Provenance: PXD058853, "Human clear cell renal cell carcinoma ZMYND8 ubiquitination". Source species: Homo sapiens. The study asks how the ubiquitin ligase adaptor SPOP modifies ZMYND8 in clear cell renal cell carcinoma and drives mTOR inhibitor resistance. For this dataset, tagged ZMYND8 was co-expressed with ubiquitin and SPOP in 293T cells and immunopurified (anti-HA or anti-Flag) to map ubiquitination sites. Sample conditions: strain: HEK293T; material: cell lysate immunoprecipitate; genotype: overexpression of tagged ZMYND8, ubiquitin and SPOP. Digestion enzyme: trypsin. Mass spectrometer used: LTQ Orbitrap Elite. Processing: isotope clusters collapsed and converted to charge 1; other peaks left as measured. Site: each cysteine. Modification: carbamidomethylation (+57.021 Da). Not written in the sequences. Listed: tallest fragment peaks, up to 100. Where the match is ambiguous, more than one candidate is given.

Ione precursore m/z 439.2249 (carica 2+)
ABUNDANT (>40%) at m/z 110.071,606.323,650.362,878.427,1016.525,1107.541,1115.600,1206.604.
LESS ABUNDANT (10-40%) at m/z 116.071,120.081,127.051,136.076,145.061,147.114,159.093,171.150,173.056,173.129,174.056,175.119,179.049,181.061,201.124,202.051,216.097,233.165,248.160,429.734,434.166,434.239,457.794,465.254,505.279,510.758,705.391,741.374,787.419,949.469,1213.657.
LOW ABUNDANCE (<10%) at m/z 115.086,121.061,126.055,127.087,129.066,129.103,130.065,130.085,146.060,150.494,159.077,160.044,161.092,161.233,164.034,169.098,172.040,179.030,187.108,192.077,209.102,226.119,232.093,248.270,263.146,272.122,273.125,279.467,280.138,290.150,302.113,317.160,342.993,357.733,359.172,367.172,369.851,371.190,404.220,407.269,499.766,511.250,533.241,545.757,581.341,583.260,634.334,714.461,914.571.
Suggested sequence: GDVTAWTK (confidence 99%)
Mods: none | Calculated mass: 876.4341 Da | Precursor error: +1.3 ppm | Matched intensity: 16% | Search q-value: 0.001 | From protein: Poly [ADP-ribose] polymerase 1 (PARP1, P09874) | Protein positions: 313-320 | Protein's organism: Homo sapiens
Fragment assignments: y1 = 147.114 | y2 = 248.160 | y3 = 434.239 | y4 = 505.279 | y5 = 606.323 | y6 = 705.391 | b2 = 173.056 | b3 = 272.122 | y1-H2O = 129.103 | y1-NH3 = 130.085 | a2 = 145.061 | immonium W = 159.093